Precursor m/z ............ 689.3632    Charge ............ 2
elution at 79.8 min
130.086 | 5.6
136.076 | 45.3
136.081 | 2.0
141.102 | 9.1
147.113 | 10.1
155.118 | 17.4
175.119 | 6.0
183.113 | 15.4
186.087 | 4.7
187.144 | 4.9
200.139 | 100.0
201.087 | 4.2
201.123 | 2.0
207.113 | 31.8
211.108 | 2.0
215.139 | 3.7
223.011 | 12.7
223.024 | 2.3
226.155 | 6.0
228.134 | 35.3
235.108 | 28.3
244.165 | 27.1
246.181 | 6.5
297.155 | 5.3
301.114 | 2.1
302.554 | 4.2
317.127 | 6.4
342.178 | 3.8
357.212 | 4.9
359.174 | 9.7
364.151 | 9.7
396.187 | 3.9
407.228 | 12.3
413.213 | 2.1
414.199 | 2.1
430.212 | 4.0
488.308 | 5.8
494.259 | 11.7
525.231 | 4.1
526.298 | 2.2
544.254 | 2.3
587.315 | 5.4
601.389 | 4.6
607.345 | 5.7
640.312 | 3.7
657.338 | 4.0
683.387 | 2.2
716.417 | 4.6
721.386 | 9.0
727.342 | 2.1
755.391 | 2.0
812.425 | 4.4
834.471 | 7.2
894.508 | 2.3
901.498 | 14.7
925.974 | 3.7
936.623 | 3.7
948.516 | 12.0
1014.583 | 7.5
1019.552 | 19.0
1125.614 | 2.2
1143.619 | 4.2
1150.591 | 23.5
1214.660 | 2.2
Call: NIMANLNLSYPK (confidence 99%)
Modifications: none | Elemental formula: C61H100N16O18S | Calculated monoisotopic mass: 1376.7122 Da | Precursor mass error: -0.3 ppm | Explained intensity: 62% | Bond coverage: 10 of 11 | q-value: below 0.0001 | From protein: persulfide dioxygenase (KK1_029395, A0A151S287) | Species: Cajanus cajan | Order taken from the database: N1-I2
Labelled peaks: 200.139 a2 | 136.076 Y immonium | 228.134 b2 | 244.165 y2 | 1150.591 y10 | 1019.552 y9 | 183.113 int. LS-18 | 407.228 y3 | 948.516 y8 | 494.259 y4 | 147.113 y1 | 359.174 b3 | 721.386 y6 | 834.471 y7 | 317.127 int. MAN | 226.155 y2-18 | 607.345 y5 | 130.086 y1-17 | 186.087 int. AN | 430.212 b4 | 657.338 b6 | 342.178 int. NLN | 640.312 b6-17 | 544.254 b5 | 413.213 int. ANLN | 211.108 b2-17 | 201.123 int. LS

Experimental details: Organism: Cajanus cajan. Experimental condition: material: leaf. Enzyme: trypsin. The measurements were made on Q Exactive HF.